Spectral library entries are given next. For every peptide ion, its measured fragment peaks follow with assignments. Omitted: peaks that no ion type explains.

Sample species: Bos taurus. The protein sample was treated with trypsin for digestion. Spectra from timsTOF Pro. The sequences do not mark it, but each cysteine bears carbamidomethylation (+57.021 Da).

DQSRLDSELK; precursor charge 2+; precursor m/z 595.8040
242.185	1	y2-H2O
260.196	5	y2
476.267	2	y4
487.225	1	b4
586.790	2	prec-H2O²⁺
600.306	1	b5
704.378	2	y6
715.332	11	b6
774.370	1	a7
784.351	3	b7-H2O
802.362	5	b7
903.412	8	a8
913.396	2	b8-H2O
931.406	28	b8
947.506	2	y8
1016.495	6	a9
1044.490	11	b9
1075.568	8	y9
1190.594	100	prec
Confidence: 99%

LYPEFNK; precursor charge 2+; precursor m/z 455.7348
243.143	1	y2-H2O
249.159	10	a2
261.156	2	y2
277.154	1	b2
317.663	8	y5²⁺
374.168	8	int(PEF)
391.195	5	y3-NH3
399.193	1	y6²⁺
408.224	19	y3
488.213	5	int(PEFN)
519.253	3	y4-H2O
537.265	21	y4
634.316	100	y5
797.381	5	y6
Confidence: 99%